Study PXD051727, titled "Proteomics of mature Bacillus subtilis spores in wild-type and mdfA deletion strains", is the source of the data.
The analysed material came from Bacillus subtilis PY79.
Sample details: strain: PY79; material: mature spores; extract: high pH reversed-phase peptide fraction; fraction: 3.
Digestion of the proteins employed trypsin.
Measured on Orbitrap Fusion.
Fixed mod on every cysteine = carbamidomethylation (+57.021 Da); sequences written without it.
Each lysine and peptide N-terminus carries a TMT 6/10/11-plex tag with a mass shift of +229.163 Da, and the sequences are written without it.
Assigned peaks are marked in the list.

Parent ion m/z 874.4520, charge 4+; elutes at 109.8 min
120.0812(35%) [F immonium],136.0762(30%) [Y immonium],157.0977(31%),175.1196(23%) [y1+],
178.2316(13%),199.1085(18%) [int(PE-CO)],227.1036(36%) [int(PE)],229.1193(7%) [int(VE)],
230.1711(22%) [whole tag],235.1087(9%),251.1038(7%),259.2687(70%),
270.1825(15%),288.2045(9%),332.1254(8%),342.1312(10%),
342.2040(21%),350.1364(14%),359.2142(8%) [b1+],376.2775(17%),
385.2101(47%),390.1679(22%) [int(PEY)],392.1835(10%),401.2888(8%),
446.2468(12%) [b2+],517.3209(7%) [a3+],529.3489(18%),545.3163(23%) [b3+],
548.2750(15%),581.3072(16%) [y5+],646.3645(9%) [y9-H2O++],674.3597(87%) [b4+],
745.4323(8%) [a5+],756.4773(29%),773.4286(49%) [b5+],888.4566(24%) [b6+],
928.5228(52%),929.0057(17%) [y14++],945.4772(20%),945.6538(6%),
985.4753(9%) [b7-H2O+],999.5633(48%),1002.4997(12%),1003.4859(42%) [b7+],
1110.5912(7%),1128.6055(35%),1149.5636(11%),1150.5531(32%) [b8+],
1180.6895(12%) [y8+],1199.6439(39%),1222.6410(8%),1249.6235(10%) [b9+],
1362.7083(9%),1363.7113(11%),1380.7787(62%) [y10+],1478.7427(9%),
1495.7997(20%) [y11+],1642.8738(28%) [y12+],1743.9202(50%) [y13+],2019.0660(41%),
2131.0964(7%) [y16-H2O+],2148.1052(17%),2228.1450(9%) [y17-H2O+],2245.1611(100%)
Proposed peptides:
1) ESVEVN[+0.9840]N[+0.9840]FVPEYLTFDAEKLEGTFTR [65%]
2) ESVEVN[+0.9840]NFVPEYLTFDAEKLEGTFTR with an M+1 precursor [30%]
Deamidation and a 13C precursor both add about 1 Da.